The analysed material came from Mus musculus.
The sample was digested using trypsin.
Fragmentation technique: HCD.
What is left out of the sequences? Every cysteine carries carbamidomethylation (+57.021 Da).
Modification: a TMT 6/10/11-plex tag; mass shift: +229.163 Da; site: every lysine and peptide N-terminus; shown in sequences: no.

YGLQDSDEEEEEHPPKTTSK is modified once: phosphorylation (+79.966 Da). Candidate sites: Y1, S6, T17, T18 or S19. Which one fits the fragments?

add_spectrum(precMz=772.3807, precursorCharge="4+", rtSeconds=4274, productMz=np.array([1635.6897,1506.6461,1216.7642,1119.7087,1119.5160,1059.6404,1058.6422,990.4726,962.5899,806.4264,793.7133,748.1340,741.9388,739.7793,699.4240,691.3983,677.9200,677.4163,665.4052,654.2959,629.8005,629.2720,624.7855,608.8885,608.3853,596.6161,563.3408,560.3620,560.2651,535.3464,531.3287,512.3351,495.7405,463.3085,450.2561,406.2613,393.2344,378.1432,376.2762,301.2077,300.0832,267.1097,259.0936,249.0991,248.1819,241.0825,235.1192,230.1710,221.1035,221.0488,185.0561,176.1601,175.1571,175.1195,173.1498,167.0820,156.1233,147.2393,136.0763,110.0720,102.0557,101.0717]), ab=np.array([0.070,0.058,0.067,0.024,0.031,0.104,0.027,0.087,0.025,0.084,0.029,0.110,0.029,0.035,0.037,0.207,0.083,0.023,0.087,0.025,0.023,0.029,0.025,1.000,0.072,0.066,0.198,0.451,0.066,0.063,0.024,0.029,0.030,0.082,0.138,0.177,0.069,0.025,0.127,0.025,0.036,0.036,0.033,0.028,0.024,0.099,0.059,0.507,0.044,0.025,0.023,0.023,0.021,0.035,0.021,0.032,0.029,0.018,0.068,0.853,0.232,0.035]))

Site assignment: S6 (YGLQDS[Phospho]DEEEEEHPPKTTSK). It is S6, and not Y1, that fits b2 at 450.2561, b3 at 563.3408 and b4 at 691.3983. Fits S6, not T17: y7³⁺ at 406.2613, y6²⁺ at 560.3620 and y7²⁺ at 608.8885. The signal assigned to y7³⁺ at 406.2613, y6²⁺ at 560.3620 and y7²⁺ at 608.8885 is compatible with S6 and not with T18.

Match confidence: 99%
Marked peaks: {"101.07": "Imm-Q", "102.06": "Imm-E", "110.07": "Imm-H", "136.08": "Imm-Y", "230.17": "tag ion", "235.12": "internal HP", "241.08": "internal EE-H2O", "249.10": "internal EH-H2O", "259.09": "internal EE", "267.11": "internal EH", "376.28": "y1", "393.23": "b1", "406.26": "y7³⁺", "450.26": "b2", "463.31": "y2", "535.35": "a3", "560.36": "y6²⁺", "563.34": "b3", "608.89": "y7²⁺", "665.41": "y4", "677.42": "y8²⁺", "691.40": "b4", "741.94": "y9²⁺", "806.43": "b5", "990.47": "b7-H3PO4", "1119.52": "b8-H3PO4", "1119.71": "y6", "1216.76": "y7", "1506.65": "b11-H3PO4", "1635.69": "b12-H3PO4"}